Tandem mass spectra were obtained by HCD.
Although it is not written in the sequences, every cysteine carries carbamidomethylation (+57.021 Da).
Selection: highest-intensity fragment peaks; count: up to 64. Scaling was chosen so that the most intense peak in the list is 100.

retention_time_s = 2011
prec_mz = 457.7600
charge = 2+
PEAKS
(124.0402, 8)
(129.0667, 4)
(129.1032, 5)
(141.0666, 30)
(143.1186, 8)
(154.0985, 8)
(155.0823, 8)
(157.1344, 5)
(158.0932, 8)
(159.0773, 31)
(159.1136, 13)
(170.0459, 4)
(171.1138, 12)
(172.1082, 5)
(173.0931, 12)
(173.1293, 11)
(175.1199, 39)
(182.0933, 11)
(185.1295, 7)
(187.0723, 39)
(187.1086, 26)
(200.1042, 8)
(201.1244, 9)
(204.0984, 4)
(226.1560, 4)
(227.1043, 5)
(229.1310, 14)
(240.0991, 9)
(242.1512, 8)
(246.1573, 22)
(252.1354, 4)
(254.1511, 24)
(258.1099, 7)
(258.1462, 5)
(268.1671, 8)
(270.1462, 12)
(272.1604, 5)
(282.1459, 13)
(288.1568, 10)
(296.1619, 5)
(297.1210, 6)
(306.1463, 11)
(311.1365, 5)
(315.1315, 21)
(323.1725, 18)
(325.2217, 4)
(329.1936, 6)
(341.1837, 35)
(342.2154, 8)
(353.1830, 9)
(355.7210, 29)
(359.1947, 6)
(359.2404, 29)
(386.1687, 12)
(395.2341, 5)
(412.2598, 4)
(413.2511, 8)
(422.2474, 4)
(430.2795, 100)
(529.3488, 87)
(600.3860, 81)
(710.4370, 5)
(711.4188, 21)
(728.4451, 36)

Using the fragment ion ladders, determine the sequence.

Taking the precursor at m/z 457.7600 with its charge of 2+, we get a neutral mass of 913.505 Da.

y series, C-terminal residue first, counted from water plus a proton (19.018):
y1 175.1199: +156.1021 = R
y2 246.1573: +71.0374 = A
y3 359.2404: +113.0831 = L/I
y4 430.2795: +71.0391 = A
y5 529.3488: +99.0693 = V
y6 600.3860: +71.0372 = A
y7 728.4451: +128.0591 = Q
From the final y ion to the full peptide (MH+): 186.07 = a mass that would fit W, or A + D, or E + G

b ladder, starting at 1.007 for a proton, read from the N-terminus:
b? 187.0723: +186.0650 = a mass that would fit W, or A + D, or E + G
b? 315.1315: +128.0592 = Q
b? 386.1687: +71.0372 = A

Partial sequence: {186.0650}QAVALAR. Mass does not tell L from I, so L stands for either.

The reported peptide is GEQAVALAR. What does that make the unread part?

- GE: calculated 186.064, observed 186.0650
Its calculated mass is 913.498 Da, and the precursor gives 913.505.

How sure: 99%
Annotated peaks: 430.2795 (y4), 529.3488 (y5), 600.3860 (y6), 175.1199 (y1), 187.0723 (b2), 728.4451 (y7), 159.0773 (a2), 359.2404 (y3), 246.1573 (y2), 315.1315 (b3), 711.4188 (y7-NH3), 229.1310 (y2-NH3), 171.1138 (int. AV), 386.1687 (b4), 240.0991 (int. EQ-H2O), 242.1512 (int. AVA), 342.2154 (y3-NH3), 158.0932 (y1-NH3), 143.1186 (int. AV-CO), 413.2511 (y4-NH3), 200.1042 (int. QA), 185.1295 (int. AL), 258.1099 (int. EQ), 297.1210 (b3-H2O), 172.1082 (int. QA-CO), 157.1344 (int. AL-CO)